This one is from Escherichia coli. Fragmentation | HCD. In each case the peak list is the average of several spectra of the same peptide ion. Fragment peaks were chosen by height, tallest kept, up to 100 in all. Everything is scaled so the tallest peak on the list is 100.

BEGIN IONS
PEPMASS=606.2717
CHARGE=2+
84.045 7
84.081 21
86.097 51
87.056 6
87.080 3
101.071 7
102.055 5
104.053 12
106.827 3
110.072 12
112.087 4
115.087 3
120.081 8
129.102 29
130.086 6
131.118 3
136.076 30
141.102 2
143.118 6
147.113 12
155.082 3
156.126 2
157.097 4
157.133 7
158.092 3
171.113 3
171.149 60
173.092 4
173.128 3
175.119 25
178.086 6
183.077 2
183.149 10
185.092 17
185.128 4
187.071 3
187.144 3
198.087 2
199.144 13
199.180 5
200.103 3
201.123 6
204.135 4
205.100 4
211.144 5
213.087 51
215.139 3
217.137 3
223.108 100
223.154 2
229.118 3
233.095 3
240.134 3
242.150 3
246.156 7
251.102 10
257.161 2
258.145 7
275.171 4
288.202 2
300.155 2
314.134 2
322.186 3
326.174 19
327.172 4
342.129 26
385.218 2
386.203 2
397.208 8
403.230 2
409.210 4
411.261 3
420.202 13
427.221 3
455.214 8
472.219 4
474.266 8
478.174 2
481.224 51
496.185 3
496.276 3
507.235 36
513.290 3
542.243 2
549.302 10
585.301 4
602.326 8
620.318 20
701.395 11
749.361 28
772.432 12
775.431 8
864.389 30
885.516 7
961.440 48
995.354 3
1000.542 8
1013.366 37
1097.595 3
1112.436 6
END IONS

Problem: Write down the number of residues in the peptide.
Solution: It has 11 residues.

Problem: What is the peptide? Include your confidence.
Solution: SYPDELSGGMR [99%]

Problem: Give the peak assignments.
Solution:
m/z 223.108: a2
m/z 86.097: imm. L/I
m/z 213.087: internal PD
m/z 481.224: y9 2+
m/z 961.440: y9
m/z 507.235: y5
m/z 864.389: y8
m/z 136.076: imm. Y
m/z 749.361: y7
m/z 342.129: internal PDE
m/z 175.119: y1
m/z 620.318: y6
m/z 185.092: internal PD-CO
m/z 420.202: y4
m/z 104.053: imm. M
m/z 251.102: b2
m/z 455.214: internal PDEL
m/z 84.045: imm. E-H2O
m/z 258.145: internal LSG
m/z 201.123: internal LS
m/z 102.055: imm. E
m/z 472.219: y9-H2O 2+
m/z 112.087: imm. R-NH3
m/z 173.128: internal LS-CO
m/z 158.092: y1-NH3
m/z 233.095: b2-H2O
m/z 240.134: internal LSG-H2O
m/z 542.243: internal PDELS

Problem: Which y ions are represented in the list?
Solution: y1, y4, y5, y6, y7, y8 and y9.